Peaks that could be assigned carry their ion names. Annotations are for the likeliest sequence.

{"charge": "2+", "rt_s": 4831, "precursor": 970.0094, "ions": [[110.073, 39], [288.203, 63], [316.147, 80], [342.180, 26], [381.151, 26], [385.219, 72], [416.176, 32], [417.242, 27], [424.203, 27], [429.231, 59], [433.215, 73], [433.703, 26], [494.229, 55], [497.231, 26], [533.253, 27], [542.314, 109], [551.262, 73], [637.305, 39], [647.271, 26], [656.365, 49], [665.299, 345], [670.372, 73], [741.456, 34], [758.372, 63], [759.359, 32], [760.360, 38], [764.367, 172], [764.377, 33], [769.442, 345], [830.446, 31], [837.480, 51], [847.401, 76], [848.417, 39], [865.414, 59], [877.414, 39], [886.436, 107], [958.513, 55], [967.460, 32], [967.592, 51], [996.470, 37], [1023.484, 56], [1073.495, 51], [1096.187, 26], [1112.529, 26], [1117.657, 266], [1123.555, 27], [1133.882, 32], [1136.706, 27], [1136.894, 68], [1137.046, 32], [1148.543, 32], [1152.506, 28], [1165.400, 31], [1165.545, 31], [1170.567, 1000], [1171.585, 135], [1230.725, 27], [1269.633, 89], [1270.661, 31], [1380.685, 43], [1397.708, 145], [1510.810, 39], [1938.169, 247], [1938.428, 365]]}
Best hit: no confident match
Observed mass: 1938.004 Da

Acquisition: The study asks how after-ripening, which reduces grain dormancy, changes phosphosignaling in barley embryos during water imbibition. Freshly harvested and after-ripened half-grains were imbibed for 0, 1, 3 and 10 h, and the phosphoproteomes of the dissected embryos were compared. The sample: organism: Hordeum vulgare; strain: Golden Promise; material: embryo; extract: phosphopeptide enrichment (HAMMOC, titania). The protease here was trypsin. The spectra were recorded on TripleTOF 5600.